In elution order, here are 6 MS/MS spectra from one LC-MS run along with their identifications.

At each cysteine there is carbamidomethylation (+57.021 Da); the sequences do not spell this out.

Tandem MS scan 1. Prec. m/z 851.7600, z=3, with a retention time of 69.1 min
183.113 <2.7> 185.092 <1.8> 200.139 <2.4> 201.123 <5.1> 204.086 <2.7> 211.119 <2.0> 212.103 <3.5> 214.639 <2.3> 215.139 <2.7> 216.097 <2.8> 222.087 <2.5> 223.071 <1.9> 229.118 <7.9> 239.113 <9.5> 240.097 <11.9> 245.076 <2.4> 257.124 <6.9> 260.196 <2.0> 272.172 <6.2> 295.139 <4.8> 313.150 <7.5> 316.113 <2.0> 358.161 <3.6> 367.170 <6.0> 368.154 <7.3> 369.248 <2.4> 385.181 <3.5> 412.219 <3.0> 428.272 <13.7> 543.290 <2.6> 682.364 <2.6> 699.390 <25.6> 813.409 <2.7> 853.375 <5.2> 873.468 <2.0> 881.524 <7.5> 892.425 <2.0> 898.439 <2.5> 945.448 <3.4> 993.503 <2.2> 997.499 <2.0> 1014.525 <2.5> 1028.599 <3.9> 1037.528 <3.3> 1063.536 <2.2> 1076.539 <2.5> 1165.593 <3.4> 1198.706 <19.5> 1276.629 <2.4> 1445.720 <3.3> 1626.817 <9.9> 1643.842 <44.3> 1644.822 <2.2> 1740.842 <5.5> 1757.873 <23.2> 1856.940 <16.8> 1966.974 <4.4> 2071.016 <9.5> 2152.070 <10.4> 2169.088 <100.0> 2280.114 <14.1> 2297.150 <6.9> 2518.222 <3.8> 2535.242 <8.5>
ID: QQQPSQVNPTGTSSVVTDVGDRPR, 0.90
Formula: C104H173N35O40; Calculated mass: 2552.2579 Da; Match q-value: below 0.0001; Taxon: Schistosoma mansoni; Measured neutral mass: 2552.258 Da
Identified fragments:
183.11: internal VT-H2O
185.09: internal PS
201.12: internal VT
212.10: internal NP
214.64: y3++
216.10: internal SQ
239.11: b2-H2O
240.10: b2-NH3
257.12: b2
272.17: y2
295.14: internal QPS-H2O
313.15: internal QPS
367.17: b3-H2O
368.15: b3-NH3
385.18: b3
412.22: internal PSQV
428.27: y3
543.29: y4
682.36: y6-NH3
699.39: y6
813.41: y16-H2O++
892.43: b8-H2O
898.44: y8-NH3
997.50: y9-NH3
1014.53: y9
1076.54: y21-NH3++
1445.72: y14
1626.82: y16-NH3
1643.84: y16
1740.84: y17-NH3
1757.87: y17
1856.94: y18
1966.97: y19-H2O
2152.07: y21-NH3
2169.09: y21
2280.11: y22-NH3
2297.15: y22

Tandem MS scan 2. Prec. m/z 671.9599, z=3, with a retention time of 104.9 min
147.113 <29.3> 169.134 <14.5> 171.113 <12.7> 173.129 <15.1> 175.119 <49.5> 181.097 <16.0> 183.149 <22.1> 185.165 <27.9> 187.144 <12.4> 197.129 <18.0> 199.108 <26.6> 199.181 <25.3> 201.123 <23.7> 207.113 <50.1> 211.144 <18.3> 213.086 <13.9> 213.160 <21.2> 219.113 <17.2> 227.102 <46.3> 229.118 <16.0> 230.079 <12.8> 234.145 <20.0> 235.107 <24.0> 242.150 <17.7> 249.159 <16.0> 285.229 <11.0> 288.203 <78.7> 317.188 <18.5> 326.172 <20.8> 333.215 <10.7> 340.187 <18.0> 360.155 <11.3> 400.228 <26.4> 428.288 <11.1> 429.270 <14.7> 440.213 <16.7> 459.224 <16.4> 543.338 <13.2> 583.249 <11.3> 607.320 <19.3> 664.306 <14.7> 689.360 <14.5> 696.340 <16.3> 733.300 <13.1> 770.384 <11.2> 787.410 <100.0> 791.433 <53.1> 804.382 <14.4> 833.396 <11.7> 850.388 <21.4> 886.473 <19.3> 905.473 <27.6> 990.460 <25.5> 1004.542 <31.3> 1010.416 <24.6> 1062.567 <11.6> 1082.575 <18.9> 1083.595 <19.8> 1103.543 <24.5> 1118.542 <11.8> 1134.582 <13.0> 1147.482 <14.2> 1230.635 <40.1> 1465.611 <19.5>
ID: YANSIGGGFHCWTCDIR, 0.99
Formula: C87H124N26O26S2; Calculated mass: 2012.8622 Da; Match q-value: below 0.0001; Taxon: Schistosoma mansoni; Measured neutral mass: 2012.858 Da
Identified fragments:
175.12: y1
207.11: a2
235.11: b2
288.20: y2
664.31: y5
733.30: y12++
850.39: y6
1010.42: y7
1147.48: y8
1465.61: y12

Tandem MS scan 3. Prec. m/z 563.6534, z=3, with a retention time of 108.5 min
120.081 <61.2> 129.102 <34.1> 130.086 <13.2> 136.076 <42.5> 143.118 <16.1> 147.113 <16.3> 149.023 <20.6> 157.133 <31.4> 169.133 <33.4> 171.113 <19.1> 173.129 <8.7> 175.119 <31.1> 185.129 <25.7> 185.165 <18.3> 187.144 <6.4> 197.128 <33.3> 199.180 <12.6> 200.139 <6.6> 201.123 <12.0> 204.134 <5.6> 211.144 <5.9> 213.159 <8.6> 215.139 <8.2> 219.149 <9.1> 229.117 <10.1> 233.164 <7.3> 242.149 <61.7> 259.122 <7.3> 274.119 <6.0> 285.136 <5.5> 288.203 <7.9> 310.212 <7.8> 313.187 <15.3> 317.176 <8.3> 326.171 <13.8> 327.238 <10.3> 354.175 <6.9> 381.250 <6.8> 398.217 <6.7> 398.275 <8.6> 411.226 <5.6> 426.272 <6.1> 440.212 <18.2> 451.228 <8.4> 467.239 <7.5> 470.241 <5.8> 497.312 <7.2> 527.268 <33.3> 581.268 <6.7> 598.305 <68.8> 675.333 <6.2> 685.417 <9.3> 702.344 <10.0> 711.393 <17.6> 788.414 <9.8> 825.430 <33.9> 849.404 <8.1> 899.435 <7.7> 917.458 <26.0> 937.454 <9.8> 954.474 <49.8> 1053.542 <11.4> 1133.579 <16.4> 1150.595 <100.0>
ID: LAGLALPVENIAGSHAR, 0.99
Formula: C74H125N23O22; Calculated mass: 1687.9370 Da; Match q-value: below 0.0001; Measured neutral mass: 1687.938 Da
Identified fragments:
143.12: internal GL-CO
157.13: a2
169.13: internal PV-CO
171.11: internal GL
175.12: y1
185.13: b2
197.13: internal PV
201.12: internal VE-CO
211.14: internal LP
229.12: internal VE
242.15: b3
310.21: internal LPV
313.19: internal AGLA
326.17: internal PVE
381.25: internal ALPV
398.28: a5
426.27: b5
440.21: internal PVEN
527.27: y5
598.31: y6
711.39: y7
825.43: y8
937.45: y9-NH3
954.47: y9
1053.54: y10
1133.58: y11-NH3
1150.60: y11

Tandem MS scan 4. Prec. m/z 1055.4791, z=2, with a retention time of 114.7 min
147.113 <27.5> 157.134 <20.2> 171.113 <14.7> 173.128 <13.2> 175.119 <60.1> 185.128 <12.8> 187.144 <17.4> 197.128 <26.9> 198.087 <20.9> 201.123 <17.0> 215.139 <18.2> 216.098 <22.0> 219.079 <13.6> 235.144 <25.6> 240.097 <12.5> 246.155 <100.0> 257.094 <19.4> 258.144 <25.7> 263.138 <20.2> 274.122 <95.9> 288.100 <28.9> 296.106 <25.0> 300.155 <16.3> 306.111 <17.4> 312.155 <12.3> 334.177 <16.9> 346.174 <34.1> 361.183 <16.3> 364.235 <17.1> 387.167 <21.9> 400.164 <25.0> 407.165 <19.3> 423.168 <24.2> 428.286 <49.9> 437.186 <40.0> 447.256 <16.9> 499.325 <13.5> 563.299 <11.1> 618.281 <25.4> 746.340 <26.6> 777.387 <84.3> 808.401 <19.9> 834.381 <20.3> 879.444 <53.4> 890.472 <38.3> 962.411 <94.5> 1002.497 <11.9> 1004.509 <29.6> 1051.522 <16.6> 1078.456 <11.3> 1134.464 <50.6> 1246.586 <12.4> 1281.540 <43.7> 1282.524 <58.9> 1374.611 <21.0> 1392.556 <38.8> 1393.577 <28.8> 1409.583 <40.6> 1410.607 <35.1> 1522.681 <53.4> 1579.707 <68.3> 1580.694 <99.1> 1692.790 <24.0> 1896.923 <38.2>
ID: AMNTLGIQFGDSEQGAEDAR, 0.99
Formula: C86H136N26O34S; Calculated mass: 2108.9433 Da; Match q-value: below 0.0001; Measured neutral mass: 2108.944 Da
Identified fragments:
175.12: y1
246.16: y2
361.18: y3
400.16: b4-H2O
618.28: y6
746.34: y7
962.41: y9
1134.46: y11
1281.54: y12
1392.56: y13-NH3
1409.58: y13
1522.68: y14
1579.71: y15
1692.79: y16

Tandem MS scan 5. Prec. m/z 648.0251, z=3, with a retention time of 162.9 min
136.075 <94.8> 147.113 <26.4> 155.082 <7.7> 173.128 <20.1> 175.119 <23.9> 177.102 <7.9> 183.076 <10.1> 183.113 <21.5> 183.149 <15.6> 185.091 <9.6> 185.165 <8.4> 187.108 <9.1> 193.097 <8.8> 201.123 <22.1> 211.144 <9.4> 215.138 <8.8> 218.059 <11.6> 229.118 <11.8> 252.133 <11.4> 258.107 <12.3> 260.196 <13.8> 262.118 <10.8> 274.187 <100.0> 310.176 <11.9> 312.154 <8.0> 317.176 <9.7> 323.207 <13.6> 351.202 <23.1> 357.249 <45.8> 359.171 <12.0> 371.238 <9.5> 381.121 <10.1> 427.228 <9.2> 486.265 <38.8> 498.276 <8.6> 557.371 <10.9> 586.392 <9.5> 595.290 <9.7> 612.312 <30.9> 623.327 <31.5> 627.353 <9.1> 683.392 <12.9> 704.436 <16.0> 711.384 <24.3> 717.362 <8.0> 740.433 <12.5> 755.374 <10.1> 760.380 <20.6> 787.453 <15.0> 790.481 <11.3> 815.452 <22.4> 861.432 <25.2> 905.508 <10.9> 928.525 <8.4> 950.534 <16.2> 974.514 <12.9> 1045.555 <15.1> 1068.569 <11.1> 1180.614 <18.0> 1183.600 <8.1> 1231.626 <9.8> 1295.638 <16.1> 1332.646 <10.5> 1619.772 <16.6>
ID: KITTLEEIYM[Oxidation]FSLPIK, 0.90
Formula: C91H148N18O26S; Calculated mass: 1941.0533 Da; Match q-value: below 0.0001; Taxon: Schistosoma mansoni; Measured neutral mass: 1941.053 Da
Identified fragments:
136.08: immonium Y
147.11: y1
260.20: y2
357.25: y3
557.37: b5
704.44: y6
787.45: a7
815.45: b7
928.53: b8
950.53: y8-CH4SO
Probable second peptide in the scan: LDYDGFVNLIK, charge 2, m/z 648.84; its peaks: b2 229.12, y5 586.39, y7 790.48, y8 905.51, y9 1068.57, y10 1183.60

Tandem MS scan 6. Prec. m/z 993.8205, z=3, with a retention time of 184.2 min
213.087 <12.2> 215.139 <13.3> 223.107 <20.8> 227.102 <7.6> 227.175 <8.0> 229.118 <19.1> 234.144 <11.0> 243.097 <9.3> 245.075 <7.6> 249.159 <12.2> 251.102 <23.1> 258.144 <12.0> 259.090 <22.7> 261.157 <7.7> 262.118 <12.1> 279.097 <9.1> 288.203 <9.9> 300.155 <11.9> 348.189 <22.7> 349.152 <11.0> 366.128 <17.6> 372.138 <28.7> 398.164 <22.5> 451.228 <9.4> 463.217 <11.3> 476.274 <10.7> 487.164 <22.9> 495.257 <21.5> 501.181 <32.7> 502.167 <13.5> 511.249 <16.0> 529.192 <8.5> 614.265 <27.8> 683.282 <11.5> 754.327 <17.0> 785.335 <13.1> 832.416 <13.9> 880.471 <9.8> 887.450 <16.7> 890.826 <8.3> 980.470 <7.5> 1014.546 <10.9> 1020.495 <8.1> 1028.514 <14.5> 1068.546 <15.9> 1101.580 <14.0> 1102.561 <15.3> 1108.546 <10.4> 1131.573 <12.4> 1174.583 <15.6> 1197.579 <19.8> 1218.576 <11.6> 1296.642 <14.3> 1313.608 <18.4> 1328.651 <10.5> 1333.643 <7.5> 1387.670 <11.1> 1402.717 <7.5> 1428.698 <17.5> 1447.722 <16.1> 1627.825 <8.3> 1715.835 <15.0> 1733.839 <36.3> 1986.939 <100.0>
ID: YSYDLAYISGLPAHTGELGESFIFNSK, 0.90
Formula: C138H199N31O43; Calculated mass: 2978.4338 Da; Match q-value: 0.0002; Measured neutral mass: 2978.440 Da
Identified fragments:
223.11: a2
234.14: y2
251.10: b2
348.19: y3
495.26: y4
529.19: b4
1028.51: y9
1428.70: y13
1715.84: y16-H2O
1733.84: y16

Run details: This sample is of Schistosoma mansoni origin. The sample: material: male posterior third (back end); time: adult, 45 days after mouse infection; sex: male. The protein sample was treated with trypsin for digestion.